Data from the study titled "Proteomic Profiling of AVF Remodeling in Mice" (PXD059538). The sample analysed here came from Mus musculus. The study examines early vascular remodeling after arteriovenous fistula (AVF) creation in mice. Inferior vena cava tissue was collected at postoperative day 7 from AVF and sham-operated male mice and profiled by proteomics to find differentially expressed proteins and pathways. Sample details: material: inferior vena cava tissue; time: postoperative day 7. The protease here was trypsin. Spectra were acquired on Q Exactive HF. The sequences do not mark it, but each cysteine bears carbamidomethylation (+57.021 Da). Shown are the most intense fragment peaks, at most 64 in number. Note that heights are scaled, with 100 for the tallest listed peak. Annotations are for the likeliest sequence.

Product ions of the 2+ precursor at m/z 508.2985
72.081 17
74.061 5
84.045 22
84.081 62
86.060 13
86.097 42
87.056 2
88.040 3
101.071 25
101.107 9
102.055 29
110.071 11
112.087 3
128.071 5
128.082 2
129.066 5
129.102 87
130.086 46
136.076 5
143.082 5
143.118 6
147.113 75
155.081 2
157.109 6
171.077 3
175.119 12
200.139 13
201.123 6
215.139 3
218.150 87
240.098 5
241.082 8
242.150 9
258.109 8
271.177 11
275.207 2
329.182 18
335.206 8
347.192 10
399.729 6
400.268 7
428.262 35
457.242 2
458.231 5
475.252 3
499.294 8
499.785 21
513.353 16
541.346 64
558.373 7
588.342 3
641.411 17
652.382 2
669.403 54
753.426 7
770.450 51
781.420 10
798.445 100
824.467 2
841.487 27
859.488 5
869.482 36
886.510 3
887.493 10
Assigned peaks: b7 (798.445); y2 (218.150); y1-H2O (129.102); y1 (147.113); b5 (541.346); Imm-K-NH3 (84.081); b6 (669.403); a7 (770.450); y1-NH3 (130.086); Imm-L/I (86.097); b8 (869.482); b4 (428.262); Imm-E (102.055); a8 (841.487); Imm-Q (101.071); Imm-E-H2O (84.045); p-NH3(2+) (499.785); y3-H2O (329.182); a6 (641.411); a5 (513.353); y2-H2O (200.139); b5(2+) (271.177); b7-NH3 (781.420); y3 (347.192); Imm-K (101.107); internal LQ (242.150); internal QE (258.109); p-H2O(2+) (499.294); b6(2+) (335.206); a4 (400.268); y2-NH3 (201.123); b7(2+) (399.729); y8 (859.488); internal QE-H2O (240.098); Imm-T (74.061); y4 (475.252); Imm-R-NH3 (112.087); y4-H2O (457.242); b6-NH3 (652.382)
Assignment: RTGILQEAK (0.99)
Backbone bonds with an ion: 6 of 8
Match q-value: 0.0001
Source protein: Synaptopodin-2 (Synpo2, Q91YE8)
Residues: 672-680
Organism: Mus musculus
Measured neutral mass: 1014.582 Da
Residues the ladder does not order: T2-I4